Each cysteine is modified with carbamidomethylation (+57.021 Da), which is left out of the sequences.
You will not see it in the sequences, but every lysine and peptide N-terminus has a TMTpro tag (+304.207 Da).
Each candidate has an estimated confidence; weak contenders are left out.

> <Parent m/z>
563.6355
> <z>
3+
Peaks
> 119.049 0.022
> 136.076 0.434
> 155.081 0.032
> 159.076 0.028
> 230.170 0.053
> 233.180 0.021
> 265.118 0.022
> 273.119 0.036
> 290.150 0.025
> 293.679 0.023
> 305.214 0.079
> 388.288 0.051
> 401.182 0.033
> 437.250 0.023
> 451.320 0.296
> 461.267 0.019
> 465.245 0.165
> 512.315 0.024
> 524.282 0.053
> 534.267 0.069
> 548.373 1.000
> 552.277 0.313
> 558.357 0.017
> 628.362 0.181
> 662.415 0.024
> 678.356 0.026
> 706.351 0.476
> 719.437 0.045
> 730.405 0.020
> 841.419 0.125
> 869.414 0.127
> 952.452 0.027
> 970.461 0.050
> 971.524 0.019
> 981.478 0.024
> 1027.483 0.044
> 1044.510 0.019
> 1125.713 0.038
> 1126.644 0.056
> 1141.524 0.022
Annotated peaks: imm. Y (136.076), PG internal (155.081), TG internal (159.076), YT internal (265.118), TGN internal (273.119), whole tag (305.214), a1 (437.250), y1 (451.320), b1 (465.245), a2 (524.282), b2-H2O (534.267), y2 (548.373), b2 (552.277), y3 (662.415), a4 (678.356), b4 (706.351), y4 (719.437), a5 (841.419), b5 (869.414), b6-H2O (952.452), b6 (970.461), b7 (1027.483), b8 (1141.524)
Putative peptide: CSPGYTGNPK
Certainty: 0.99
PTMs: only the fixed ones; Chemical formula: C61[13C]14H119N15[15N]4O22S; Error: -0.1 ppm; Intensity explained: 84%; Protein: Laminin subunit alpha-2 (LAMA2, A0A9F5ICV6); Protein's organism: Python bivittatus; Order not shown by the fragments: P3-G4

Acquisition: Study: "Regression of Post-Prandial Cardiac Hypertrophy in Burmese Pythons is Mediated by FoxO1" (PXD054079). organism=Python bivittatus. Sample conditions: material: heart ventricle tissue; mixed: pooled feeding timepoints (TMT multiplex). Peptides were produced with trypsin as the protease. Which instrument? Q Exactive HF-X. Processing: isotope clusters collapsed and converted to charge 1; other peaks left as measured.